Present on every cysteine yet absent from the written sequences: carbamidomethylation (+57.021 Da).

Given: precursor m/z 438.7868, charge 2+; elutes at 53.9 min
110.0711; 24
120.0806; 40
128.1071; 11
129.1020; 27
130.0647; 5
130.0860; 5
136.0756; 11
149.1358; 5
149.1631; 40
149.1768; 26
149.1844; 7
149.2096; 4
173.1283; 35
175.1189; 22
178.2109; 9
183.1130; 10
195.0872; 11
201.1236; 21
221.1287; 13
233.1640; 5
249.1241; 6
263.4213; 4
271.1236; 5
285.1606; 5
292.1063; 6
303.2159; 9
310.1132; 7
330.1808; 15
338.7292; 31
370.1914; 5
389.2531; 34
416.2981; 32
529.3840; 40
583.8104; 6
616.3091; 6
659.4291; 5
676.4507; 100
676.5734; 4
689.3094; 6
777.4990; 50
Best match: VTFLLKR [99%]
Theoretical neutral mass: 875.5593 Da
Error: -0.3 ppm
Intensity explained: 66%
Precursor neutral mass: 875.559 Da
Termini: one end was not made by the enzyme
Interpreted peaks: {"Imm-F": 120.0806, "a2": 173.1283, "y1": 175.1189, "b2-H2O": 183.1130, "b2": 201.1236, "int(TF-CO)": 221.1287, "int(TF)": 249.1241, "y2": 303.2159, "b3-H2O": 330.1808, "y5++": 338.7292, "y6++": 389.2531, "y3": 416.2981, "y4": 529.3840, "y5-NH3": 659.4291, "y5": 676.4507, "y6": 777.4990}

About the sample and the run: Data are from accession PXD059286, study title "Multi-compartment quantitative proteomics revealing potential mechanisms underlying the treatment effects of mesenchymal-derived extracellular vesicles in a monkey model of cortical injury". Taxon: Macaca mulatta. Sample details: material: depleted plasma; health: cortical injury of primary motor cortex; time: 14 days after injury (before second infusion). For digestion, trypsin was used. For these measurements the instrument was Orbitrap Fusion Lumos and fragmentation was done by HCD.